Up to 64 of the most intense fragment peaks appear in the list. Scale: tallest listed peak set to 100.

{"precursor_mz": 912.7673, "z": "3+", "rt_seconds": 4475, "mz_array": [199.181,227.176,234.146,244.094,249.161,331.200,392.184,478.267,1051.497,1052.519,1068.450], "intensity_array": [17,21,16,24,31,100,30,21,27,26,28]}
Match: YIDYLM(ox)TWVQDQLDDETLFPSK
Chance of being right: 60%
Measured neutral mass: 2735.280 Da
Peak labels: y2 (234.146) | internal QD (244.094) | a2 (249.161) | y3 (331.200) | b3 (392.184) | y4 (478.267) | y9 (1051.497)

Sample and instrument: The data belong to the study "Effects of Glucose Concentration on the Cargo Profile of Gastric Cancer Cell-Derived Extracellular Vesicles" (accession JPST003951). The biological source of the sample is Mus musculus. Recorded for this sample: strain: GAN-KP gastric cancer cells; material: extracellular vesicles from conditioned medium. The protein sample was treated with trypsin for digestion. What were the spectra measured on? Q Exactive.